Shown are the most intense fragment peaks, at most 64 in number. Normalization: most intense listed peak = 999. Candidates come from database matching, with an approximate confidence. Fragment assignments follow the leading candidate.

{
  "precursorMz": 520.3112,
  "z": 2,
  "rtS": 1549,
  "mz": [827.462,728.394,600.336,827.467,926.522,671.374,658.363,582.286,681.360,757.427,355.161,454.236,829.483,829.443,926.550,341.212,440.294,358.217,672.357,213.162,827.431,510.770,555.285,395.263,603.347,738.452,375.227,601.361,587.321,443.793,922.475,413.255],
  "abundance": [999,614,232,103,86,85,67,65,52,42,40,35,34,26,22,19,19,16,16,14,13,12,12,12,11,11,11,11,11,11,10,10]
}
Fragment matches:
ion	m/z
y3 +EVK	375.227
y5 +PQ	600.336
y6 +A	671.374
y7 +G	728.394
y8 +V	827.462
y9 +V	926.522
b2 +LV	213.162
b5 +VGA	440.294
PQE internal	355.161
Candidate peptides: {"LVVGAPQEVK": "confident"}
Monoisotopic mass: 1038.6073 Da | Intensity explained: 77% | Cleavages seen: 6 of 9 | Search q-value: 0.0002 | Protein: Integrin subunit alpha M (ITGAM, A0AAA9TSI5) | Precursor neutral mass: 1038.608 Da | Order not fixed by the main ion series: P6-Q7, E8-K10

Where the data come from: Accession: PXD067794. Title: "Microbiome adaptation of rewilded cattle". The sample was taken from Bos taurus. Digested with trypsin. The instrument used was timsTOF Pro.